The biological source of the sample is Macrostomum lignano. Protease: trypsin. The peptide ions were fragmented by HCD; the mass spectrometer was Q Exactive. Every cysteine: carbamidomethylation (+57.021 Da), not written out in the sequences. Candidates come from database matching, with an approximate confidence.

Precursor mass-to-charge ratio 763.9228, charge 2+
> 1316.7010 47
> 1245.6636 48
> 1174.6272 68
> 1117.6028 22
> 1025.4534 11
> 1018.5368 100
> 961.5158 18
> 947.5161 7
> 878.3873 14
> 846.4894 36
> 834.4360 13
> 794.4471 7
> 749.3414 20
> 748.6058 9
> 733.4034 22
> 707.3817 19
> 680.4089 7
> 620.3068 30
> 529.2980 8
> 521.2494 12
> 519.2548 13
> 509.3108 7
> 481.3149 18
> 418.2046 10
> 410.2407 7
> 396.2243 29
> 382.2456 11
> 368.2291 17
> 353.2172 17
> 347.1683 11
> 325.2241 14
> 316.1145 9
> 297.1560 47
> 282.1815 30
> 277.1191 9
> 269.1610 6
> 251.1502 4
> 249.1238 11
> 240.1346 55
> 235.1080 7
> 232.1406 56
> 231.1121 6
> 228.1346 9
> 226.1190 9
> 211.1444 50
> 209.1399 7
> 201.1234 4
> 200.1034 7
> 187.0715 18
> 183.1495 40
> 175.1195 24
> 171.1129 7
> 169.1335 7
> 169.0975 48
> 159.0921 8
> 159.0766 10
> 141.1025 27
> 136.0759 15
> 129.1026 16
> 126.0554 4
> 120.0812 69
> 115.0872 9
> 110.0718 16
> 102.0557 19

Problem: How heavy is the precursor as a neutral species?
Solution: Mass (neutral) 1525.831 Da, computed as (m/z − 1.00728) × 2.

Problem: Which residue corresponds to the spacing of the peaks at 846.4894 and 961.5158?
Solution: Spacing 115.0264 -> aspartate (D), residue mass 115.0269.

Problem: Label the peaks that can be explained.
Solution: 175.1195: y1 +R, 521.2494: y4 +CSV, 733.4034: y6 +IV, 846.4894: y7 +L, 961.5158: y8 +D, 1018.5368: y9 +G, 1117.6028: y10 +V, 1174.6272: y11 +G, 1245.6636: y12 +A, 1316.7010: y13 +A, 707.3817: y14 2+ +P, 211.1444: b2 +LP, 282.1815: b3 +A, 353.2172: b4 +A, 410.2407: b5 +G, 509.3108: b6 +V, 794.4471: b9 +GDL, 183.1495: a2, 325.2241: a4, 382.2456: a5, 481.3149: a6, 141.1025: PA-CO internal, 169.0975: PA internal, 200.1034: AAG internal, 228.1346: AGV internal, 240.1346: PAA internal, 297.1560: PAAG internal, 396.2243: PAAGV internal

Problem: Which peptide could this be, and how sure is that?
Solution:
  LPAAGVGDLIVCSVR	high

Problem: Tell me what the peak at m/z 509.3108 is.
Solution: m/z 509.3108 is labelled b6, which refers to the first 6 residues (LPAAGV), charge 1+.

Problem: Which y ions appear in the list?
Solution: y1, y4, y6, y7, y8, y9, y10, y11, y12, y13 and y14.

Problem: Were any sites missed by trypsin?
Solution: There are none.

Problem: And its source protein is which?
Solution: Large ribosomal subunit protein uL14 (BOX15_Mlig022461g1, A0A267EQJ2), residues 50 to 64 (not unique: other genes encoding it, 1).